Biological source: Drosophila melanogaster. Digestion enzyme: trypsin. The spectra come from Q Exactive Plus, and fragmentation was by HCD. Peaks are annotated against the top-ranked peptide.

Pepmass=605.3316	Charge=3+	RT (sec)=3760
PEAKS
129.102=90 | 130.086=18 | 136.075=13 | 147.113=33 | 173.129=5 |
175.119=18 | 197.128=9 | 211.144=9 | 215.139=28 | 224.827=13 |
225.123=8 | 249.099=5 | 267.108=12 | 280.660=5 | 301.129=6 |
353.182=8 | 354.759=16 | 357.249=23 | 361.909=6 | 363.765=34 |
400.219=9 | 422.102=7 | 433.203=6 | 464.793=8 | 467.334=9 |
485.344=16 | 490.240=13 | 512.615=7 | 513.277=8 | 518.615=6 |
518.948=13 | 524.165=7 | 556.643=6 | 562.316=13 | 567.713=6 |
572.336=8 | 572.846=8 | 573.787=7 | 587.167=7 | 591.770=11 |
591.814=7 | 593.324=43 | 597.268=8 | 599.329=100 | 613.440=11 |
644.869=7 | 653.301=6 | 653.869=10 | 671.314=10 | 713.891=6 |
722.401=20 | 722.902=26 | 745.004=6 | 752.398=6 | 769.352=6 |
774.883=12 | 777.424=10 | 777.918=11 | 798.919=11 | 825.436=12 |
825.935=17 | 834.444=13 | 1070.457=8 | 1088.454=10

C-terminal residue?
Lysine, i.e. K.

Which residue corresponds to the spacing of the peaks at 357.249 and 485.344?
Gap: 128.095 | Match: lysine (K) | Residue mass: 128.095

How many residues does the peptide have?
Peptide length = 15 residues.

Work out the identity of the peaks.
147.11,y1
357.25,y3
485.34,y4
613.44,y5
363.77,y6 2+
464.79,y8 2+
572.34,y10 2+
653.87,y11 2+
722.40,y12 2+
562.32,y14 3+
671.31,b5
1088.45,b9
834.44,b14 2+
129.10,y1-H2O
130.09,y1-NH3
467.33,y4-H2O
644.87,y11-H2O 2+
713.89,y12-NH3 2+
777.42,y13-H2O 2+
777.92,y13-NH3 2+
225.12,b2-H2O
353.18,b3-H2O
490.24,b4-H2O
653.30,b5-H2O
1070.46,b9-H2O
825.44,b14-H2O 2+
825.94,b14-NH3 2+
215.14,a2
599.33,parent-H2O 3+
211.14,int(PL)
301.13,int(HY)
136.08,Y immonium
722.90,y12 2+ iso1

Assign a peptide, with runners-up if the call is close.
ELQHYSQSDLKKPLK (0.99)